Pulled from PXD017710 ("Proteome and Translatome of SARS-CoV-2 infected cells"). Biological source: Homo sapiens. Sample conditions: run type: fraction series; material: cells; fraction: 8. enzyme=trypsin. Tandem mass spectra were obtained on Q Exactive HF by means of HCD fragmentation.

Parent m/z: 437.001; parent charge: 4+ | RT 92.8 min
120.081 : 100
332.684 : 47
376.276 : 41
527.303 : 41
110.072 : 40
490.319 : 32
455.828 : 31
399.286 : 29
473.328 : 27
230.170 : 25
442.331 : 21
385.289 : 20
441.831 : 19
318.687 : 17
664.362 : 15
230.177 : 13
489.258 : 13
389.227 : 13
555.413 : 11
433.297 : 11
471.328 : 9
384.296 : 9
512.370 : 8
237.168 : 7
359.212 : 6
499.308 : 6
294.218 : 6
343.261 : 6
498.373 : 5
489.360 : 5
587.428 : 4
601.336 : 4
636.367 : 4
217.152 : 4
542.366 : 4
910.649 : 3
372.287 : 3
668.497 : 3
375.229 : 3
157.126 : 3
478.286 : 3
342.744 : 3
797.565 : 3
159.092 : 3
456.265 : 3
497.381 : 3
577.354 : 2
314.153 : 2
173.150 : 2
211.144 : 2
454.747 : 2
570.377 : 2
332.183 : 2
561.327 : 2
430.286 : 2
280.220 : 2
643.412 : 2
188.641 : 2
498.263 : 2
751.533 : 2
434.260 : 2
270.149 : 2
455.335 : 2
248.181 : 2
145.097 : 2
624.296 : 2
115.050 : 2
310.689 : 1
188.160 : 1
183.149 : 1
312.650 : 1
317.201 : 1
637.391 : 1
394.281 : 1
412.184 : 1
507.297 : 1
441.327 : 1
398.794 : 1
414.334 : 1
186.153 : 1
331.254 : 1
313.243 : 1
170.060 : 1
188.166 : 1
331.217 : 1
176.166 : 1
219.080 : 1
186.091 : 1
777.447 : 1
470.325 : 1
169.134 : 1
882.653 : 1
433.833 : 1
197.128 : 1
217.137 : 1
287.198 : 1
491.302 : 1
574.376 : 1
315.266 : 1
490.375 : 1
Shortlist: {"[TMT6plex]-EPAHLMSLFGGK[TMT6plex]": "99%"}
Modified residues: a TMT 6/10/11-plex tag on the N-terminus and a TMT 6/10/11-plex tag on K12
Elemental formula: C74[13C]8H131N17[15N]2O20S
Theoretical neutral mass: 1743.9748 Da
Intensity explained: 55%
Neutral mass: 1743.975 Da
Residues the ladder does not order: none
Interpreted peaks: 110.072 imm(H); 115.050 int. GG; 120.081 imm(F); 188.641 y1²⁺; 217.152 y2²⁺; 219.080 int. MS; 230.170 intact tag; 331.217 a1; 332.684 b4²⁺; 359.212 b1; 376.276 y1; 389.227 b5²⁺; 433.297 y2; 454.747 b6²⁺; 456.265 b2; 489.258 b7-H2O²⁺; 490.319 y3; 498.263 b7²⁺; 499.308 a3; 527.303 b3; 601.336 y9-NH3²⁺; 636.367 a4; 637.391 y4; 664.362 b4; 777.447 b5